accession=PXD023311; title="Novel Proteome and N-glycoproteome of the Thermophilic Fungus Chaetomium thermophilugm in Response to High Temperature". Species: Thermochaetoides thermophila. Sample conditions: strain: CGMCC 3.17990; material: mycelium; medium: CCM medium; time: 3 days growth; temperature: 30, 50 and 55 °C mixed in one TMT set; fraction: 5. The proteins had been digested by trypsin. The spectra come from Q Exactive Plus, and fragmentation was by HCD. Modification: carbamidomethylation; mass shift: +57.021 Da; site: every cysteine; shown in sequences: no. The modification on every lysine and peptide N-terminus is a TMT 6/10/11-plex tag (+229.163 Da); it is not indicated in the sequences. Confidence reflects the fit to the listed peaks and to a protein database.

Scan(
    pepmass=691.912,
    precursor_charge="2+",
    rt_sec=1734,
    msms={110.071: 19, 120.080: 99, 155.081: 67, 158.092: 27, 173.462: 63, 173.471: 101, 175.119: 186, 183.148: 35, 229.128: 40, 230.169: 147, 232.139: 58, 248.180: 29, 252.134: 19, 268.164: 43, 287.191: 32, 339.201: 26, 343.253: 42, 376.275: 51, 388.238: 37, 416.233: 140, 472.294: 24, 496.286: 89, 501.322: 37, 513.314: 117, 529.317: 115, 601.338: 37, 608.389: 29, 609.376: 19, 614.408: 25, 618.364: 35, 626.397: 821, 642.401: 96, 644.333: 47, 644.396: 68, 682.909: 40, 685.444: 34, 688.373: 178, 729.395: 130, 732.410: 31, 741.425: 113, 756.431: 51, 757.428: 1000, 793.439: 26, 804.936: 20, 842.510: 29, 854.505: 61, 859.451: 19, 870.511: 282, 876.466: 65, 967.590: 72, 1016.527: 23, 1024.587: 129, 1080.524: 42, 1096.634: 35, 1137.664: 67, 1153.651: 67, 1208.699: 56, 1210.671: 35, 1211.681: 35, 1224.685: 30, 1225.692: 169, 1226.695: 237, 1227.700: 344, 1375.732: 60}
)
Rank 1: GELIDLPGLAR 99%
From protein: Genetic interactor of prohibitins 3, mitochondrial (CTHT_0008650, G0S041); Residues: 448-458; Taxon: Chaetomium thermophilum; Precursor neutral mass: 1381.809 Da; Residues the ladder does not order: P7-G8
What each peak is: 757.428 = b5, 626.397 = y6, 870.511 = b6, 175.119 = y1, 230.169 = intact tag, 416.233 = b2, 1024.587 = b8, 513.314 = y5, 529.317 = b3, 741.425 = y7, 642.401 = b4, 496.286 = y5-NH3, 967.590 = y9, 1137.664 = b9, 155.081 = PG internal, 854.505 = y8, 1208.699 = b10, 268.164 = LPG internal, 229.128 = y2-NH3, 682.909 = parent-H2O²⁺, 388.238 = a2, 501.322 = a3, 1096.634 = y10, 287.191 = b1, 842.510 = a6, 158.092 = y1-NH3, 339.201 = PGLA internal, 614.408 = a4, 609.376 = y6-NH3